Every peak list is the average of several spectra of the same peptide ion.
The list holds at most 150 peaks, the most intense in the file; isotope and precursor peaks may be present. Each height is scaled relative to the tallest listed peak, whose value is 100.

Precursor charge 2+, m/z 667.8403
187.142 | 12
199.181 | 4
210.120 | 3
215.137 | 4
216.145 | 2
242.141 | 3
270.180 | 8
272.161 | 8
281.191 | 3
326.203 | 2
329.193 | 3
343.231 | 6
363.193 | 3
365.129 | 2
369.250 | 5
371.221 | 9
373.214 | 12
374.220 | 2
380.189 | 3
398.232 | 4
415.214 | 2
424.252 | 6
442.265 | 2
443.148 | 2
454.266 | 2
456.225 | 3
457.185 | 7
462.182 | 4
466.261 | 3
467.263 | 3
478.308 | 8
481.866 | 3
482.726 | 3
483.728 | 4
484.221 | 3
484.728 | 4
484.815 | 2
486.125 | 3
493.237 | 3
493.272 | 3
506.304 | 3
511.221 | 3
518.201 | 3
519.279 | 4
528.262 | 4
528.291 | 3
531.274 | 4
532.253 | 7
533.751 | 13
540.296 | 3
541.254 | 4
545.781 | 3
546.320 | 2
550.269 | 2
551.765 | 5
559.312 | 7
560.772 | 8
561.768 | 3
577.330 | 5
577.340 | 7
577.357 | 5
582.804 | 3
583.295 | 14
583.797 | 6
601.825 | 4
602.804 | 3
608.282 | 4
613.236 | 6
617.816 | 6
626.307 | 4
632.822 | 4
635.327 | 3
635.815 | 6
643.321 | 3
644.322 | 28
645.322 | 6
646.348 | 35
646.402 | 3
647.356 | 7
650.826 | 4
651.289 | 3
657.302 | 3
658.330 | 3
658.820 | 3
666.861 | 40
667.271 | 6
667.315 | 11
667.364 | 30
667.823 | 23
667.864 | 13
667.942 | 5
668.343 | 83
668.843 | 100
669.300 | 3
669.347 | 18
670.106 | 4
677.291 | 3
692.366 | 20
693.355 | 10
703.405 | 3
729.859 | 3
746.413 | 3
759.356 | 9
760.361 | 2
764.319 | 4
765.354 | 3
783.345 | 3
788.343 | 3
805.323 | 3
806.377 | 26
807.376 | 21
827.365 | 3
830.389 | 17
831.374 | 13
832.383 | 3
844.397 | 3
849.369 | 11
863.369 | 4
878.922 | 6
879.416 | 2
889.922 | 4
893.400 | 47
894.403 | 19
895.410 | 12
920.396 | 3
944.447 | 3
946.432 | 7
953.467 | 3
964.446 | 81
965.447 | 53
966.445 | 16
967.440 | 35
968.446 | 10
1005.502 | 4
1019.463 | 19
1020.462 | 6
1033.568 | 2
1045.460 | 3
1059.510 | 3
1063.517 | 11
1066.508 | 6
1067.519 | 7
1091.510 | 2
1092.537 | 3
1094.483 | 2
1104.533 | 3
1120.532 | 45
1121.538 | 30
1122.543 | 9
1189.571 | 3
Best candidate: TIGVASC(+57.02)SSVTPR
ID confidence: firm
Modifications: carbamidomethylation on C7
Molecular formula: C54H95N17O20S
Calculated mass: 1333.6660 Da
Share of listed intensity explained: 38%
Backbone bonds with an ion: 10 of 12
Order not fixed by the main ion series: T1-I2, P12-R13
Peak labels: 187.142 a2, 215.137 b2, 270.180 internal IGV, 272.161 b3, 343.231 a4, 371.221 b4, 373.214 y3, 374.220 y3 M+1, 424.252 b5-H2O, 442.265 b5, 454.266 y4-H2O, 482.726 y9 2+, 532.253 y10 2+, 551.765 y11-H2O 2+, 559.312 y5, 560.772 y11 2+, 646.348 y6, 647.356 y6 M+1, 658.820 precursor-H2O 2+, 788.343 y7-H2O, 806.377 y7, 807.376 y7 M+1, 863.369 b9, 893.400 y8, 894.403 y8 M+1, 895.410 y8 M+2, 944.447 b10-H2O, 946.432 y9-H2O, 964.446 y9, 965.447 y9 M+1, 966.445 y9 M+2, 1045.460 b11-H2O, 1063.517 b11, 1120.532 y11, 1121.538 y11 M+1, 1122.543 y11 M+2

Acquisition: In terms of species, the sample is from Zea mays. Method used for fragmentation: CID.